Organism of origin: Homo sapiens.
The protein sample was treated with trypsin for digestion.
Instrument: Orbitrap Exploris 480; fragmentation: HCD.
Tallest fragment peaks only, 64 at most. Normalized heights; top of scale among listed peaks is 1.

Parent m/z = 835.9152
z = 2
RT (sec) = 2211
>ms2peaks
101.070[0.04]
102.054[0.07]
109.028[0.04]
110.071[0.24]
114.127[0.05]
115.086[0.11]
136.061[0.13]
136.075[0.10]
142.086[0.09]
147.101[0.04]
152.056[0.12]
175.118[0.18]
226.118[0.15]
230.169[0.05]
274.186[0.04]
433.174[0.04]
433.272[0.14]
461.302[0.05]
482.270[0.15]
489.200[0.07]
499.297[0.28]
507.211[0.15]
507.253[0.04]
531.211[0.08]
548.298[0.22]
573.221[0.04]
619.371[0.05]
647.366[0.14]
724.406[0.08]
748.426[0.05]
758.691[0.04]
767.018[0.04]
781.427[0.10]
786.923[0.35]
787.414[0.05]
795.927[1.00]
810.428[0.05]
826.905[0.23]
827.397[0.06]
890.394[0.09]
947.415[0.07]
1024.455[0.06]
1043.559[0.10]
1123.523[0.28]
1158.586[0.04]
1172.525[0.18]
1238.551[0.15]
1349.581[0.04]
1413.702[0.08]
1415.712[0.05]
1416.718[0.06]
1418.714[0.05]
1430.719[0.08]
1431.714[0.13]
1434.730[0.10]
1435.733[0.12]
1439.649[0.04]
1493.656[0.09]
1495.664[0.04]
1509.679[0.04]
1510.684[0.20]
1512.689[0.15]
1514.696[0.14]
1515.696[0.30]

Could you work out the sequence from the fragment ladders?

The precursor, m/z 835.9152 with charge state 2+, has neutral mass 1669.816 Da.

y ions, from the C-terminus, starting at water plus a proton (19.018):
y1 175.118: +156.100 = R
y2 274.186: +99.068 = V
y4 499.297: +225.111 = tentatively P + Q, order unknown
y6 724.406: +225.109 = tentatively P + Q, order unknown
y7 781.427: +57.021 = G
y8 1024.455: +243.028 = Y(+79.97)
y9 1123.523: +99.068 = V
y10 1238.551: +115.028 = D
What remains between the final y ion and the whole peptide (MH+)? 432.27 = Q with the terminal +304.21

b series (read from the N-terminus; start 1.007, a proton):
b1 433.272: +432.265 = Q with the terminal +304.21
b2 548.298: +115.026 = D
b3 647.366: +99.068 = V
b4 890.394: +243.028 = Y(+79.97)
b5 947.415: +57.021 = G
b7 1172.525: +225.110 = tentatively P + Q, order unknown

These steps get as far as [TMTpro]-QDVY[Phospho]G[gap 225.110][gap 225.111]VR, leaving the gaps open.

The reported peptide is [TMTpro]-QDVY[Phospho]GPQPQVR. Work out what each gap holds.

PQ accounts for the 225.110 gap (calc. 225.111).
PQ accounts for the 225.111 gap (calc. 225.111).
Its calculated mass is 1669.815 Da, and the precursor gives 1669.816.

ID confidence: 99%
Ion assignments:
  786.923 parent-H3PO4^2
  1123.523 y9
  499.297 y4
  826.905 parent-H2O^2
  548.298 b2
  175.118 y1
  1172.525 b7
  482.270 y4-NH3
  1238.551 y10
  647.366 b3
  433.272 b1
  781.427 y7
  136.075 immonium Y
  890.394 b4
  724.406 y6
  947.415 b5
  827.397 parent-NH3^2
  1024.455 y8
  619.371 a3
  101.070 immonium Q
  274.186 y2